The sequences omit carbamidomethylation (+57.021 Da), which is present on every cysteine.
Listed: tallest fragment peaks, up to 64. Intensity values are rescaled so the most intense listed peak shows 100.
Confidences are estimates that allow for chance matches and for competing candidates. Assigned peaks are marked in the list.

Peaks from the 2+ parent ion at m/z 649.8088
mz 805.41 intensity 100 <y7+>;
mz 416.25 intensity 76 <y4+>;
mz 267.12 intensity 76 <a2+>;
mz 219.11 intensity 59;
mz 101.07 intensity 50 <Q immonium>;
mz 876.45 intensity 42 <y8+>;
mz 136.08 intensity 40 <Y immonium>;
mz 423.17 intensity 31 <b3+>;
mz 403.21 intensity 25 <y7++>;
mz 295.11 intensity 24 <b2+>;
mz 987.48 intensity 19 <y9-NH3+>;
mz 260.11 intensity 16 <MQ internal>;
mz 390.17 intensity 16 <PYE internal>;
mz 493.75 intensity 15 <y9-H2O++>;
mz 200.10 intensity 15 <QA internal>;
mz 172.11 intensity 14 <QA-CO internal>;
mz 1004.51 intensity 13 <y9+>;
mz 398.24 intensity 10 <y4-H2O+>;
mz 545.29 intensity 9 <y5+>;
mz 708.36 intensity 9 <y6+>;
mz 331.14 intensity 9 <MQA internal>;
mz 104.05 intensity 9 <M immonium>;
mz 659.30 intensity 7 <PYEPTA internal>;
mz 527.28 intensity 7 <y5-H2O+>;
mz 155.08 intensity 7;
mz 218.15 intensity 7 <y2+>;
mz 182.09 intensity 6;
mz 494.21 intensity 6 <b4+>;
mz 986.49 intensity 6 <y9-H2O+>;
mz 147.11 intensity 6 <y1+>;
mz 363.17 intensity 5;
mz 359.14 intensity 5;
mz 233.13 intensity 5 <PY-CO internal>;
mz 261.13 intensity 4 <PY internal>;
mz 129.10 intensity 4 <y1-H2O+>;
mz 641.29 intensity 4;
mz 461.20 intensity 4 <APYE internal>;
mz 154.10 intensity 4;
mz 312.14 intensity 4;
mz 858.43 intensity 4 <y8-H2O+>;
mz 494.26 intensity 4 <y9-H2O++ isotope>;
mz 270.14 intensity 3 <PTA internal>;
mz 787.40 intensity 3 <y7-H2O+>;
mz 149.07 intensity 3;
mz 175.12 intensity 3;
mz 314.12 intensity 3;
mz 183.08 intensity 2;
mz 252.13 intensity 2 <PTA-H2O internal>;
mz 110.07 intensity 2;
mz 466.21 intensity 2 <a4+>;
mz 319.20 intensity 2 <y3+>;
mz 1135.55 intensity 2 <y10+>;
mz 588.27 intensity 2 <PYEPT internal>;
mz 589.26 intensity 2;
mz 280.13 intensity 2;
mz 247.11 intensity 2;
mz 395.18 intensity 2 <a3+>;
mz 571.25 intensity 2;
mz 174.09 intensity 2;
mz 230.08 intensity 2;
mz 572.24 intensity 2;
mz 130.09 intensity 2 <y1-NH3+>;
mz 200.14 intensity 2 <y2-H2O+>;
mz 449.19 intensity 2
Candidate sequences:
* YMQAPYEPTAK: 99%
Modified residues: none
Elemental formula: C59H87N13O18S
Theoretical neutral mass: 1297.6013 Da
Precursor error: +1.4 ppm
Explained intensity: 85%
Bonds covered: 10 of 10
From protein: LPS O-antigen length regulator (fepE, A0A6L9JRS9)
Measured neutral mass: 1297.603 Da

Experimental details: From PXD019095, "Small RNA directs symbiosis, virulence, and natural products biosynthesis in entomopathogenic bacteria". The biological material was derived from Photorhabdus laumondii. The peptides come from proteins digested with trypsin. Acquired on Q Exactive.